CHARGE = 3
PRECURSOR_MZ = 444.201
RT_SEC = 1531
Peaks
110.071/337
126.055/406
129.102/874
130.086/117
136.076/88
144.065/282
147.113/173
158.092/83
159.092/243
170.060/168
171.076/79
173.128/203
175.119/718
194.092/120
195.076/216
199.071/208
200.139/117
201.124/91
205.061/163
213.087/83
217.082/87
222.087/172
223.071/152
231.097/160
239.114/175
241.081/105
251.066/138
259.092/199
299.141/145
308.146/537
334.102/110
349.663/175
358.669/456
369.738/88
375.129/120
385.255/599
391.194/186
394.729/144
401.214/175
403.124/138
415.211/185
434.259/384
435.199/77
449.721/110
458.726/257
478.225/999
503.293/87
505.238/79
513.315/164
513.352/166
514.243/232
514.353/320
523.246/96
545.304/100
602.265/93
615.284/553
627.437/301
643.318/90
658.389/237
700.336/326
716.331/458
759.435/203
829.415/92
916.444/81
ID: [+42.0106]-ENESLTHSTDR, probability 99%
Chemical formula: C52H83N17O24
Bonds covered: 8 of 10
Source protein: Palladin (PALLD, Q8WX93)
Observed mass: 1329.581 Da
Residues whose order the peaks leave open: E1-N2, T9-D10
What each peak is:
mz,ion
110.071,Imm-H
144.065,a1
158.092,y1-NH3
173.128,int(SL-CO)
175.119,y1
199.071,int(ES-H2O)
201.124,int(SL)
217.082,int(ES)
239.114,int(TH)
299.141,y5-H2O++
308.146,y5++
349.663,y6-H2O++
358.669,y6++
391.194,y3
415.211,y7++
449.721,y8-H2O++
458.726,y8++
478.225,y4
514.243,y9-H2O++
523.246,y9++
615.284,y5
716.331,y6
829.415,y7
916.444,y8

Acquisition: The origin of the sample is Homo sapiens. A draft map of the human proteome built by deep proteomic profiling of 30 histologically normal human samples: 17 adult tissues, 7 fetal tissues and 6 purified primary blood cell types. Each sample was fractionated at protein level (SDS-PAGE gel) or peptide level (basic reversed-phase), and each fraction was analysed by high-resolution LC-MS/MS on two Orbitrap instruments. Experimental condition: clinical group: histologically normal; time: adult; material: urinary bladder; extract: SDS-PAGE gel protein fractionation; method: gel fractionation, LTQ Orbitrap Elite; fraction: 09. The digestion used trypsin. Fragmentation technique: HCD.